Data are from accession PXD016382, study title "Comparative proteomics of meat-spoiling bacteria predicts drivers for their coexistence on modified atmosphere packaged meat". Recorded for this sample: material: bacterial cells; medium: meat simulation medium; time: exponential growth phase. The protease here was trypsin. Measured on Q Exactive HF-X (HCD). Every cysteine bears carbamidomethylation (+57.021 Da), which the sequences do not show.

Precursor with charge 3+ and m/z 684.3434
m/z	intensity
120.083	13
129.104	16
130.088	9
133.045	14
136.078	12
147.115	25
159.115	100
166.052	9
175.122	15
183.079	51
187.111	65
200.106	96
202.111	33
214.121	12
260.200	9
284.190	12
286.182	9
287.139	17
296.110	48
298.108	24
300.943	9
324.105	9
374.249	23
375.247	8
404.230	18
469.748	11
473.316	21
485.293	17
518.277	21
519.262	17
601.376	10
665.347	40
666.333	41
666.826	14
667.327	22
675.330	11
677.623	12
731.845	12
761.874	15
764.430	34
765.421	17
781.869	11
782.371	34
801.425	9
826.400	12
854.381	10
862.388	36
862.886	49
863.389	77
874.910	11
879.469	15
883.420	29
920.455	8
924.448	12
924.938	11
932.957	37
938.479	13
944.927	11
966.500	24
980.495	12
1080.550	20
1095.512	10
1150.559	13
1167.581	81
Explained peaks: y1 at 175.122, y3 at 404.230, y4 at 518.277, y5 at 665.347, y8 at 980.495, y9 at 1095.512, y13^2 at 761.874, y14^2 at 826.400, y15^2 at 883.420, y16^2 at 932.957, b2 at 187.111, b3 at 286.182, b16^2 at 874.910, y16-17^2 at 924.448, b9-18 at 938.479, b9-18^2 at 469.748, a2 at 159.115, imm F at 120.083
Leading candidate: SVVNENANKDSEVFNTQR
Probability: 99%
Next best: none in contention
Modified residues: none
Molecular formula: C84H135N27O33
Calculated mass: 2049.9716 Da
Matched intensity: 29%
Bond coverage: 11 of 17
Neutral mass: 2050.008 Da
Order not fixed by the main ion series: S1-V2, N6-K9, S11-V13
Likely interfering peptide: AQSNSDYQVNLK/2 at m/z 683.84, with y1 at 147.115, b2 at 200.106, y2 at 260.200, b3 at 287.139, y4 at 473.316, y5 at 601.376, y7 at 879.469, y8 at 966.500, y9 at 1080.550, y10 at 1167.581